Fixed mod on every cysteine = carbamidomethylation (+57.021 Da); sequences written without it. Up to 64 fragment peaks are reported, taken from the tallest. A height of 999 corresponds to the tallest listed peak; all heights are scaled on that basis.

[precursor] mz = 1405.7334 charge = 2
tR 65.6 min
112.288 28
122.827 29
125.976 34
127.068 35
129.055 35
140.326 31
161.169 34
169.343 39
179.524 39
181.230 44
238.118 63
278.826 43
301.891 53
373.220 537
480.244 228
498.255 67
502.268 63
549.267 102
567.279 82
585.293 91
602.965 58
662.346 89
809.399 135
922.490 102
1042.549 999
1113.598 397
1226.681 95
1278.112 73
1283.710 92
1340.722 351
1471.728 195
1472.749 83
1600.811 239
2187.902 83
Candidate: QISPASIELSALEMGGLAPTQTLEPTR
ID confidence: fairly high, 90%
Error: -0.3 ppm
From protein: Glutamate receptor ionotropic, delta-1 (GRID1, Q9ULK0)
Protein's organism: Homo sapiens
Measured neutral mass: 2809.452 Da
Residues whose order the peaks leave open: Q1-L12, P19-L23, P25-R27
What each peak is:
112.288 28 unassigned
122.827 29 unassigned
125.976 34 unassigned
127.068 35 unassigned
129.055 35 unassigned
140.326 31 unassigned
161.169 34 unassigned
169.343 39 unassigned
179.524 39 unassigned
181.230 44 unassigned
238.118 63 unassigned
278.826 43 unassigned
301.891 53 unassigned
373.220 537 y3
480.244 228 b5-17
498.255 67 int(PASIE)
502.268 63 y4
549.267 102 unassigned
567.279 82 b6-17
585.293 91 unassigned
602.965 58 unassigned
662.346 89 y13-17^2
809.399 135 b8-17
922.490 102 b9-17
1042.549 999 y9
1113.598 397 y10
1226.681 95 y11
1278.112 73 unassigned
1283.710 92 y12
1340.722 351 y13
1471.728 195 y14
1472.749 83 unassigned
1600.811 239 y15
2187.902 83 unassigned

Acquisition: The sample material stems from Homo sapiens. The protein sample was treated with trypsin for digestion. Fragmentation by HCD.